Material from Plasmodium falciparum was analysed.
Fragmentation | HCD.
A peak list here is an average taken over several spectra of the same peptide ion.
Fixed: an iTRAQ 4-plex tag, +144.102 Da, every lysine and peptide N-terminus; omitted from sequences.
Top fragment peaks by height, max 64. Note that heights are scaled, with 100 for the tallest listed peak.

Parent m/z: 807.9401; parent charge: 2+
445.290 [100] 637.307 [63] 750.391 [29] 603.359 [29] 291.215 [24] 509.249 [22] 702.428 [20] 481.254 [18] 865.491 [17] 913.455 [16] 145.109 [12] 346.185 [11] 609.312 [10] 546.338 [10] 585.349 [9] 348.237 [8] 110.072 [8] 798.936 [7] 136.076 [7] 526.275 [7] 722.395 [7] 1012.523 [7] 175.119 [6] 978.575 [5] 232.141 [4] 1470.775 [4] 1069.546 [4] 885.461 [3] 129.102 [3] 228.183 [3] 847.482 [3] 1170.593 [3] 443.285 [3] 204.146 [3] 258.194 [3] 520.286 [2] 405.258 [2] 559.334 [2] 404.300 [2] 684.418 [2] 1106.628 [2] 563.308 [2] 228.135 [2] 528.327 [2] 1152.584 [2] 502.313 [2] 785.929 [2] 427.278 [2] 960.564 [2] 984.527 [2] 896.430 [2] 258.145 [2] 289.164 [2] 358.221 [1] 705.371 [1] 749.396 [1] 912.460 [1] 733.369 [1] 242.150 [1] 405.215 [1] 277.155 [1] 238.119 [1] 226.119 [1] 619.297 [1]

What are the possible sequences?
{"SGGYQIYVGTPGK": "99%"}

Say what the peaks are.
136.076 imm Y, 145.109 cleaved tag, 204.146 a1, 232.141 b1, 242.150 internal QI, 258.145 internal VGT, 277.155 internal IY, 289.164 b2, 291.215 y1, 346.185 b3, 348.237 y2, 405.215 internal YQI, 427.278 y3-H2O, 445.290 y3, 481.254 a4, 509.249 b4, 528.327 y4-H2O, 546.338 y4, 585.349 y5-H2O, 603.359 y5, 609.312 a5, 619.297 b5-H2O, 637.307 b5, 684.418 y6-H2O, 702.428 y6, 722.395 a6, 733.369 b6-NH3, 750.391 b6, 798.936 precursor-H2O^2, 847.482 y7-H2O, 865.491 y7, 885.461 a7, 896.430 b7-NH3, 913.455 b7, 960.564 y8-H2O, 978.575 y8, 984.527 a8, 1012.523 b8, 1069.546 b9, 1106.628 y9, 1152.584 b10-H2O, 1170.593 b10

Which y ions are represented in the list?
y1, y2, y3, y4, y5, y6, y7, y8 and y9.

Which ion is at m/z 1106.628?
m/z 1106.628 is y9: the last 9 residues (QIYVGTPGK), charge 1+.

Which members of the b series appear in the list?
b1, b2, b3, b4, b5, b6, b7, b8, b9 and b10.